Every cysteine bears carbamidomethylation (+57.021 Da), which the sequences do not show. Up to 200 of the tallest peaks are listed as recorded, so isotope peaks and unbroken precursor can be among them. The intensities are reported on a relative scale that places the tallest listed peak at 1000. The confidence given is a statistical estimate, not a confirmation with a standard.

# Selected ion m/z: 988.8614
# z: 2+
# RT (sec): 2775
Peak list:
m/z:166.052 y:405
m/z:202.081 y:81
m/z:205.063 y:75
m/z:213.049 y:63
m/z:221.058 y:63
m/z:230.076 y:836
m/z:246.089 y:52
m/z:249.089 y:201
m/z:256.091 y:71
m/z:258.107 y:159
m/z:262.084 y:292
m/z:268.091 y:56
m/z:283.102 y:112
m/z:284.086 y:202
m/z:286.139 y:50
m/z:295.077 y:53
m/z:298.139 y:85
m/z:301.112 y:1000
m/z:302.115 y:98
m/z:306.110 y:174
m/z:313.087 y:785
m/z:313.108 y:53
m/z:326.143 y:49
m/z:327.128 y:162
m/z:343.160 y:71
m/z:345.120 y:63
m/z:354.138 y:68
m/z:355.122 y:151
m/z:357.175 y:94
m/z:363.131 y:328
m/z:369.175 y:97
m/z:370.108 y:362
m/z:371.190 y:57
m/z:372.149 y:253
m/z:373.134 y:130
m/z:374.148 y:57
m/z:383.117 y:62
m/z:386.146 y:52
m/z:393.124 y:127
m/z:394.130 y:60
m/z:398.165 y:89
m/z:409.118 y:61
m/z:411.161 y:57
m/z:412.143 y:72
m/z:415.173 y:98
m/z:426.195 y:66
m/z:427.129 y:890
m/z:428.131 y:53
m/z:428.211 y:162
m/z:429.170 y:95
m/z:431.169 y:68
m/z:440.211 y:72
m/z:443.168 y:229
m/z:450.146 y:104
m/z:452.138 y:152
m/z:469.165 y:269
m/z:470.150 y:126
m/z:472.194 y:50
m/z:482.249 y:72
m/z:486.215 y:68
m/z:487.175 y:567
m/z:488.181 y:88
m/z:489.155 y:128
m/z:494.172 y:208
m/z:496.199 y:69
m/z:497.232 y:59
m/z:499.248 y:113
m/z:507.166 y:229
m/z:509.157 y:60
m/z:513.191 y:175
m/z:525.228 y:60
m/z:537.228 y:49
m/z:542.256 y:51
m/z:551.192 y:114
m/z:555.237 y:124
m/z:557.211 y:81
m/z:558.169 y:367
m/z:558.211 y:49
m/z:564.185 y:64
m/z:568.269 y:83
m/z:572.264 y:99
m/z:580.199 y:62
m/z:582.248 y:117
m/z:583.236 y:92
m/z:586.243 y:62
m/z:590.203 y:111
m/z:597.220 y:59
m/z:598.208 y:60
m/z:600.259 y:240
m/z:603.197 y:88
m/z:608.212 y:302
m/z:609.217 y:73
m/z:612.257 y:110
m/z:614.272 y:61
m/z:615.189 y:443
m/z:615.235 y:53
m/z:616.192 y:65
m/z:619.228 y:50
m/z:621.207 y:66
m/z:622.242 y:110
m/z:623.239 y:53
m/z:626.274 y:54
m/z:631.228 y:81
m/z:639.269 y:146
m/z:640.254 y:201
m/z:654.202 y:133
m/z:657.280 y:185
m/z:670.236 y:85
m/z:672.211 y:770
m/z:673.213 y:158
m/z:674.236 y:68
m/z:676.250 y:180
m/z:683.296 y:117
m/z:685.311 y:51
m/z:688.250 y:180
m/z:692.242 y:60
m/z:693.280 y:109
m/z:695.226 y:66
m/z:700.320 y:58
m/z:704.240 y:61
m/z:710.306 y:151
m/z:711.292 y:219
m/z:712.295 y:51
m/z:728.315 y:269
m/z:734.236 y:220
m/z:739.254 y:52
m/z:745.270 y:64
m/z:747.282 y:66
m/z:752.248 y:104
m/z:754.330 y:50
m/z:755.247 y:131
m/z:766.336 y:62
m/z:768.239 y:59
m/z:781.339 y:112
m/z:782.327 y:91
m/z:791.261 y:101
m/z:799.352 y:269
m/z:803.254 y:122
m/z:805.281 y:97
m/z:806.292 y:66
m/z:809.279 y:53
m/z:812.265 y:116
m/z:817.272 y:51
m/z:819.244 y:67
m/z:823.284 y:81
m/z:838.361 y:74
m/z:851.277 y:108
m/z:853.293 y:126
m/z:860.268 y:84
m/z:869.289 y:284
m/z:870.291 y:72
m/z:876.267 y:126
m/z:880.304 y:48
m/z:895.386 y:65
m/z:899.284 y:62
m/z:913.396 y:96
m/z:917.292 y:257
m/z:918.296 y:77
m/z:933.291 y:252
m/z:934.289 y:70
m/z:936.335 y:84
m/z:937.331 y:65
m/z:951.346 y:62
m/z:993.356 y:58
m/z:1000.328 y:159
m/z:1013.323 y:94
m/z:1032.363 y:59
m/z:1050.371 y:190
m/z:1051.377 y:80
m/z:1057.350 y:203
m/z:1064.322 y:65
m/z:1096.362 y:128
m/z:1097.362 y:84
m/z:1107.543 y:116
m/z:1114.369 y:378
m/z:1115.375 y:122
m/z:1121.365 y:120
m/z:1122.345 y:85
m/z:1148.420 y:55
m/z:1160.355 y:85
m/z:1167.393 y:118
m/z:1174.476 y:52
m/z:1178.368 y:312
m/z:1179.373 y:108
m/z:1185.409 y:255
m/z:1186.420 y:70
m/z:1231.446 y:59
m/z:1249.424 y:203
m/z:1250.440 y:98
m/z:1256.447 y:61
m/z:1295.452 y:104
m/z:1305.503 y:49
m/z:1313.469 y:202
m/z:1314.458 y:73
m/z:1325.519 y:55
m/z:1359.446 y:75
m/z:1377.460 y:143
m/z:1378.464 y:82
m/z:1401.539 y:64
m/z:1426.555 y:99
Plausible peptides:
1. NDAADLGAAGGM[Oxidation]GGMGGMGGMM[Dioxidation]	0.80
2. NDAADLGAAGGM[Oxidation]GGMGGMGGM[Dioxidation]M	0.05
Measured neutral mass: 1975.708 Da
Assignments (best match): a2 = 202.081, internal GM[Oxidation] = 205.063, b2-NH3 = 213.049, b2 = 230.076, internal GGM = 246.089, internal DAA = 258.107, internal GGM[Oxidation] = 262.084, b3-H2O = 283.102, b3-NH3 = 284.086, internal DLG = 286.139, y2-H2O = 295.077, b3 = 301.112, b3 isotope = 302.115, y2 = 313.087, b4-H2O = 354.138, b4-NH3 = 355.122, internal ADLG = 357.175, y3 = 370.108, internal AADL = 371.190, b4 = 372.149, internal DAAD = 373.134, internal M[Oxidation]GGM = 393.124, internal M[Oxidation]GGM isotope = 394.130, y4-H2O = 409.118, y4 = 427.129, y4 isotope = 428.131, b5-H2O = 469.165, b5-NH3 = 470.150, b5 = 487.175, b5 isotope = 488.181, y5 = 558.169, a6 = 572.264, b6-H2O = 582.248, b6-NH3 = 583.236, b6 = 600.259, y6 = 615.189, y6 isotope = 616.192, b7-H2O = 639.269, b7-NH3 = 640.254, b7 = 657.280, y7 = 672.211, y7 isotope = 673.213, a8 = 700.320, b8-H2O = 710.306, b8-NH3 = 711.292, b8-NH3 isotope = 712.295, b8 = 728.315, b9-H2O = 781.339, b9-NH3 = 782.327, b9 = 799.352, y8 = 803.254, b10-H2O = 838.361, y9 = 860.268, b11-H2O = 895.386, b11 = 913.396, y10 = 917.292, y10 isotope = 918.296, y11-CH4SO = 1000.328, y12-CH4SO = 1057.350, y11 = 1064.322, y13-CH4SO = 1114.369, y13-CH4SO isotope = 1115.375, b14 = 1174.476, y13 = 1178.368, y13 isotope = 1179.373, y14-CH4SO = 1185.409, y14-CH4SO isotope = 1186.420, y15-CH4SO = 1256.447, b15 = 1305.503, y16-CH4SO = 1313.469, y16 = 1377.460, y16 isotope = 1378.464, b17-H2O = 1401.539, y17-CH4SO = 1426.555

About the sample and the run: Protein digestion was performed with trypsin. Acquisition: HCD on Orbitrap Fusion Lumos.